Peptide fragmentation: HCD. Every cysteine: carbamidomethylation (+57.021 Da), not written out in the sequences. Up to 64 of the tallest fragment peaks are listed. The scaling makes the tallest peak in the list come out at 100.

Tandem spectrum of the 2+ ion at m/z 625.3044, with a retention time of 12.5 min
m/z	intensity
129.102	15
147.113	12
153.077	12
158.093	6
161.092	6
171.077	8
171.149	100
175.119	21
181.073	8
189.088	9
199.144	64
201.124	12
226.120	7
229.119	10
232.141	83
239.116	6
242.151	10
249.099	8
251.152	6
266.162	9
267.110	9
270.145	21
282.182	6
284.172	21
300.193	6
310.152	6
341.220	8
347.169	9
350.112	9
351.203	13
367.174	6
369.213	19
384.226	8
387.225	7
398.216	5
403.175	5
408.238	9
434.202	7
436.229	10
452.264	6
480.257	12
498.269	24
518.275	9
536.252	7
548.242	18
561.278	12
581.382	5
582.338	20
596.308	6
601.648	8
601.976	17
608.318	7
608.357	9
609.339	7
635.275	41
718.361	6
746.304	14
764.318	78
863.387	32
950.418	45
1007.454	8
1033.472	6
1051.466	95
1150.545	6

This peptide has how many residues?
Length: 12 residues.

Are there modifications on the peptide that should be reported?
Yes, as follows: deamidation on N10.

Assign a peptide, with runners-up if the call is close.
VVTSVESNSN(deam)GR (confidence 0.99)

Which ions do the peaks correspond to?
mz,ion
158.093,y1-17
161.092,internal TS-28
171.077,internal TS-18
171.149,a2
175.119,y1
189.088,internal TS
199.144,b2
201.124,internal VT
229.119,internal VE
232.141,y2
282.182,b3-18
300.193,b3
347.169,y3
369.213,b4-18
387.225,b4
434.202,y4
548.242,y5
635.275,y6
746.304,y7-18
764.318,y7
863.387,y8
950.418,y9
1051.466,y10
1150.545,y11

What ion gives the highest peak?
m/z 171.149 is due to a2, that is, the first 2 residues (VV), charge 1+, minus CO.